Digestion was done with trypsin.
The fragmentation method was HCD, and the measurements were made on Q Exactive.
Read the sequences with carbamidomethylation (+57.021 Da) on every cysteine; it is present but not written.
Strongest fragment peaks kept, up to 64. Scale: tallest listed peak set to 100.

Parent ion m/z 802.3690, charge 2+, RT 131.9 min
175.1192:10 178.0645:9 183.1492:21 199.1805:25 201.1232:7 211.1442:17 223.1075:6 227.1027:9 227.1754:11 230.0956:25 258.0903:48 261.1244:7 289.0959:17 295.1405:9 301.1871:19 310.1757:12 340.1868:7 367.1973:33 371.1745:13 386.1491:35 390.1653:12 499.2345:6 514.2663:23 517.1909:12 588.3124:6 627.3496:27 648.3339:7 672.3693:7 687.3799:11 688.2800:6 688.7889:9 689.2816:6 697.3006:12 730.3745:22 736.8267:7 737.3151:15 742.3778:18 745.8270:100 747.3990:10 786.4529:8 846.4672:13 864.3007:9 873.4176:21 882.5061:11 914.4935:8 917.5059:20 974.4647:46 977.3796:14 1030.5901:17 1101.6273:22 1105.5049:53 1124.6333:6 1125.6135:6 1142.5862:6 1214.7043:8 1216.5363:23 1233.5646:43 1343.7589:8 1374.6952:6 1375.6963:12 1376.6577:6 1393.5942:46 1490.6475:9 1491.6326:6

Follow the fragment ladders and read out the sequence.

The precursor ion at m/z 802.3690 carries charge 2+, so its neutral mass is 1602.723 Da.

y series | from C-terminus | start H2O + H+ (19.018):
y2 310.1757: +291.1579 = a gap that could be K + Y
y3 367.1973: +57.0216 = G
y4 514.2663: +147.0690 = F
y5 627.3496: +113.0833 = L/I
y6 742.3778: +115.0282 = D
y7 873.4176: +131.0398 = M
y8 974.4647: +101.0471 = T
y9 1105.5049: +131.0402 = M
y10 1233.5646: +128.0597 = Q
y11 1393.5942: +160.0296 = C(+57.02)
y12 1490.6475: +97.0533 = P
Beyond the last y ion, up to the whole peptide (MH+): 113.08 = L/I

b ladder, starting at 1.007 for a proton, read from the N-terminus:
b2 211.1442: +210.1369 = a gap that could be L/I + P
b3 371.1745: +160.0303 = C(+57.02)
b4 499.2345: +128.0600 = Q
b ion 977.3796: +478.1451 = an unread stretch

Sequence with mass gaps: LPCQMTMDLFG[291.1579]. Any L could be I.

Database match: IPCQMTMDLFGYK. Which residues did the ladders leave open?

291.1579: YK, 291.158 by calculation
Its calculated mass is 1602.724 Da, and the precursor gives 1602.723.

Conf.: near certain
Ion assignments:
mz,ion
310.1757,y2
367.1973,y3
514.2663,y4
627.3496,y5
742.3778,y6
873.4176,y7
974.4647,y8
1105.5049,y9
1233.5646,y10
1393.5942,y11
697.3006,y11++
1490.6475,y12
745.8270,y12++
211.1442,b2
371.1745,b3
499.2345,b4
977.3796,b8
1216.5363,y10-NH3
688.7889,y11-NH3++
736.8267,y12-H2O++
737.3151,y12-NH3++
183.1492,a2
230.0956,internal PC-CO
258.0903,internal PC
289.0959,internal CQ
386.1491,internal PCQ
517.1909,internal PCQM